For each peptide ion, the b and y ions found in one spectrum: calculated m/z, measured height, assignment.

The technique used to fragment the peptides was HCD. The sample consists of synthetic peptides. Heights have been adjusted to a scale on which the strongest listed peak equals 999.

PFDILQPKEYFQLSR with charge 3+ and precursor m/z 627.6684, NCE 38
175.119  200 [y1]
245.128  250 [b2]
262.151  100 [y2]
360.155  899 [b3]
375.235  130 [y3]
470.269  20 [b8^2+]
473.239  290 [b4]
503.294  160 [y4]
535.785  80 [y8^2+]
584.311  220 [y9^2+]
586.324  80 [b5]
648.341  10 [y10^2+]
650.362  250 [y5]
704.883  20 [y11^2+]
714.382  30 [b6]
761.425  20 [y12^2+]
810.427  10 [b13^2+]
813.425  420 [y6]
818.938  30 [y13^2+]
892.473  30 [y14^2+]
942.468  470 [y7]
1070.563  150 [y8]
1167.616  999 [y9]
1295.674  110 [y10]
1408.758  40 [y11]

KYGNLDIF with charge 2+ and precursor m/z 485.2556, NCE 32
166.086  909 [y1]
279.170  90 [y2]
292.166  30 [b2]
346.174  20 [b6^2+]
349.187  10 [b3]
463.230  120 [b4]
576.314  190 [b5]
691.341  999 [b6]
804.425  250 [b7]

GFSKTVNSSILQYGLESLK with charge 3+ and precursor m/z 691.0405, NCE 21
147.113  92 [y1]
205.097  53 [b2]
260.197  66 [y2]
292.129  26 [b3]
347.229  131 [y3]
405.224  66 [y7^2+]
420.224  39 [b4]
454.727  92 [b9^2+]
469.253  158 [y8^2+]
476.271  131 [y4]
511.269  210 [b10^2+]
525.795  381 [y9^2+]
567.811  237 [b11^2+]
582.337  39 [y10^2+]
589.356  92 [y5]
620.340  66 [b6]
631.841  250 [b12^2+]
646.377  841 [y6]
669.369  26 [y12^2+]
713.372  197 [b13^2+]
734.383  39 [b7]
741.883  53 [b14^2+]
798.425  53 [b15^2+]
809.440  999 [y7]
821.415  53 [b8]
862.946  39 [b16^2+]
908.447  315 [b9]
934.012  39 [y17^2+]
937.499  697 [y8]
1021.531  618 [b10]
1050.583  526 [y9]
1134.615  145 [b11]
1163.667  53 [y10]
1250.699  39 [y11]
1262.674  79 [b12]

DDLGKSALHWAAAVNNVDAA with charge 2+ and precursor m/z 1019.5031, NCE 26
161.092  20 [y2]
276.119  20 [y3]
344.145  30 [b3]
375.187  40 [y4]
401.167  40 [b4]
489.230  60 [y5]
529.262  40 [b5]
603.273  180 [y6]
616.294  40 [b6]
633.317  50 [b12^2+]
668.836  110 [b13^2+]
687.331  50 [b7]
702.342  80 [y7]
718.370  120 [b14^2+]
755.376  50 [y15^2+]
773.379  70 [y8]
775.392  160 [b15^2+]
800.415  120 [b8]
819.423  30 [y16^2+]
832.413  649 [b16^2+]
844.416  80 [y9]
847.934  70 [y17^2+]
881.947  829 [b17^2+]
904.476  220 [y18^2+]
915.453  80 [y10]
937.474  210 [b9]
939.461  999 [b18^2+]
961.990  80 [y19^2+]
974.979  679 [b19^2+]
1101.532  80 [y11]
1123.553  190 [b10]
1194.590  210 [b11]
1238.591  140 [y12]
1265.627  220 [b12]
1336.664  210 [b13]
1351.675  40 [y13]
1422.712  30 [y14]
1435.733  280 [b14]
1509.745  50 [y15]
1549.776  60 [b15]

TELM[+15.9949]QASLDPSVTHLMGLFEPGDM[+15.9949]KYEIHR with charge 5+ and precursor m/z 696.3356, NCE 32
175.119  210 [y1]
231.098  200 [b2]
312.178  90 [y2]
344.182  80 [b3]
421.205  140 [y10^3+]
423.235  50 [y6^2+]
425.262  110 [y3]
491.217  160 [b4]
496.753  160 [y7^2+]
554.305  140 [y4]
582.777  80 [y9^2+]
619.276  250 [b5]
631.303  999 [y10^2+]
690.313  170 [b6]
717.368  200 [y5]
763.710  60 [y19^3+]
769.359  150 [y12^2+]
777.345  120 [b7]
792.721  70 [y20^3+]
820.403  50 [b15^2+]
825.072  500 [y21^3+]
845.463  110 [y6]
854.412  160 [y14^2+]
863.414  130 [y22^3+]
919.932  120 [y15^2+]
976.474  50 [y16^2+]
992.498  140 [y7]
1005.456  50 [b9]
1045.003  100 [y17^2+]
1045.496  100 [y27^3+]
1095.527  120 [y18^2+]
1261.599  190 [y10]